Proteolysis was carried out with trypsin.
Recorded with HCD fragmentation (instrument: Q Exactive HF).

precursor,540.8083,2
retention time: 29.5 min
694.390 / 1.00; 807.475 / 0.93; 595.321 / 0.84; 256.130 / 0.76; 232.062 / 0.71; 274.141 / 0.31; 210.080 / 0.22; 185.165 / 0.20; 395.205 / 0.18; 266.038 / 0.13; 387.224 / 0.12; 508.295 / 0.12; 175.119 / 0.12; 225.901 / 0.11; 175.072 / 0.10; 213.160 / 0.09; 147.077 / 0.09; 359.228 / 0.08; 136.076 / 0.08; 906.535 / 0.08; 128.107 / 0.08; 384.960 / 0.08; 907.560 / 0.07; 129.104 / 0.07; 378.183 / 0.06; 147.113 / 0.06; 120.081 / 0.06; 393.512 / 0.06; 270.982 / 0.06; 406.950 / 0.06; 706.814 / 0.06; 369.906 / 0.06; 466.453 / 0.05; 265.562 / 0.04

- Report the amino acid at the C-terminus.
  Arginine, symbol R.

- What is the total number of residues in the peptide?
  10 residues long.

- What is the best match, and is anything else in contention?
  - SSVIVSLGYR	almost certain

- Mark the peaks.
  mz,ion
175.119,y1
395.205,y3
595.321,y5
694.390,y6
807.475,y7
906.535,y8
175.072,b2
274.141,b3
387.224,b4
256.130,b3-H2O
147.077,a2
359.228,a4
185.165,int(VI-CO)
213.160,int(VI)
136.076,Imm-Y

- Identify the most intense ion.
  The identity of the m/z 694.390 peak is y6: the last 6 residues (VSLGYR), charge 1+.

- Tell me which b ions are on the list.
  b2, b3 and b4.

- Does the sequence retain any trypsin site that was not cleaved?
  The peptide contains none.